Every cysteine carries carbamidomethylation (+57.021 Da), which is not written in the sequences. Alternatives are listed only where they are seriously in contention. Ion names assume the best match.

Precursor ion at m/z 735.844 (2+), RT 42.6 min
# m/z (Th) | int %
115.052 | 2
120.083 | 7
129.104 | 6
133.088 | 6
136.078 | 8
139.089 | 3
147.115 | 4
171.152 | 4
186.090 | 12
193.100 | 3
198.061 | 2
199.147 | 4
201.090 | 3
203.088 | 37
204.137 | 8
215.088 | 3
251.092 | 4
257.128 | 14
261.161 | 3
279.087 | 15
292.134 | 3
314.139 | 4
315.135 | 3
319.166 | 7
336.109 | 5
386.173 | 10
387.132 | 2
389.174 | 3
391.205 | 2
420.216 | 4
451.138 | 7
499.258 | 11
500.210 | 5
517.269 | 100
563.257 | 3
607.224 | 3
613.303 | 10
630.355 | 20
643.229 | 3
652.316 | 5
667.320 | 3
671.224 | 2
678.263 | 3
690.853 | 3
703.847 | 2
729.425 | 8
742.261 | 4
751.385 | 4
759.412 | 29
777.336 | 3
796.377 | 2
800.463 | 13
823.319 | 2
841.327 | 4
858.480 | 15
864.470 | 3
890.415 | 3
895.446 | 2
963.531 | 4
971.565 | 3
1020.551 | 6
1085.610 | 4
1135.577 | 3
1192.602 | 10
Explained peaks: 147.115 y1 +K, 204.137 y2 +G, 319.166 y3 +D, 420.216 y4 +T, 517.269 y5 +P, 630.355 y6 +I, 729.425 y7 +V, 800.463 y8 +A, 963.531 y9 +Y, 1020.551 y10 +G, 1135.577 y11 +D, 1192.602 y12 +G, 279.087 b2 +M[+15.9949]M, 336.109 b3 +G, 451.138 b4 +D, 671.224 b6 +GY, 742.261 b7 +A, 841.327 b8 +V, 129.104 y1-H2O, 499.258 y5-H2O, 215.088 b2-CH4SO, 607.224 b6-CH4SO, 678.263 b7-CH4SO, 777.336 b8-CH4SO, 823.319 b8-H2O, 890.415 b9-CH4SO, 251.092 a2, 643.229 a6, 703.847 precursor-CH4SO^2+, 292.134 int(GYA), 314.139 int(PTD), 391.205 int(GYAV), 136.078 imm. Y
Peptide call: M[+15.9949]MGDGYAVIPTDGK [0.70]; else MM[+15.9949]GDGYAVIPTDGK [0.25]
The doubt is over which residue is modified.
Protein's organism: Carnobacterium divergens

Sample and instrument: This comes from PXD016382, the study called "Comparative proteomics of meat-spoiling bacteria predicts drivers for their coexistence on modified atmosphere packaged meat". Experimental condition: material: bacterial cells; medium: meat simulation medium; time: exponential growth phase. Peptides were produced with trypsin as the protease. MS/MS on Q Exactive HF-X, fragmentation by HCD.